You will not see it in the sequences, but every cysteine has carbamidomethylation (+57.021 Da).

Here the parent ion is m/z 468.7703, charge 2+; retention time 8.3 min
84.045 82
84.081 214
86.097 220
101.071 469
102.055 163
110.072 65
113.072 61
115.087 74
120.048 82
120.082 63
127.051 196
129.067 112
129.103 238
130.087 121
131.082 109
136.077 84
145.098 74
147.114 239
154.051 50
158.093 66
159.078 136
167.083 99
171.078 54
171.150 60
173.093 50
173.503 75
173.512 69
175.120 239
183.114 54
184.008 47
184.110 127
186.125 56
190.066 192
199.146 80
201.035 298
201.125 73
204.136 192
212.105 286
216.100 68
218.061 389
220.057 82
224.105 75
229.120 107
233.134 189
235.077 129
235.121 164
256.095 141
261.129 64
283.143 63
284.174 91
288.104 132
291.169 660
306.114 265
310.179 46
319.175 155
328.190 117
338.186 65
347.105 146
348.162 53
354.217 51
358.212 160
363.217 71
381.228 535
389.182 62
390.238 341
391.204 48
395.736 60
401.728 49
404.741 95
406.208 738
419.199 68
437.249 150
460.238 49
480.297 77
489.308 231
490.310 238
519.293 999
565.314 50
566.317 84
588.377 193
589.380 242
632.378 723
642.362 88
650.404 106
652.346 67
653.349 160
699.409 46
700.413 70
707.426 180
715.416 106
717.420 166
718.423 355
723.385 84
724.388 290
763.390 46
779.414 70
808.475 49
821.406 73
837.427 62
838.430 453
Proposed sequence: GATGGLVPHK
Confidence: 0.99
Alternatives: nothing close
Modifications: none; Calculated mass: 935.5189 Da; Precursor error: +7.7 ppm; Explained intensity: 21%; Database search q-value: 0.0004; From protein: Glucose-6-phosphate isomerase (PGI1, P12709); Taxon: Saccharomyces cerevisiae; Precursor neutral mass: 935.526 Da
Peak annotations:
| m/z | ion |
|---|---|
| 147.114 | y1 +K |
| 284.174 | y2 +H |
| 381.228 | y3 +P |
| 480.297 | y4 +V |
| 650.404 | y6 +GL |
| 707.426 | y7 +G |
| 354.217 | y7^2 |
| 808.475 | y8 +T |
| 404.741 | y8^2 |
| 129.067 | b2 +GA |
| 129.103 | y1-18 |
| 130.087 | y1-17 |
| 363.217 | y3-18 |
| 395.736 | y8-18^2 |
| 212.105 | b3-18 |
| 101.071 | a2 |
| 84.081 | imm K-17 |
| 86.097 | imm L/I |
| 110.072 | imm H |

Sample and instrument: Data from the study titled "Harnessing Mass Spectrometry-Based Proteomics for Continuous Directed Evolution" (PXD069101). The analysed material came from Saccharomyces cerevisiae. The sample: method: nano C18 LC, Orbitrap Fusion DDA, label-free. Protein digestion was performed with trypsin. Precursor fragmentation: HCD.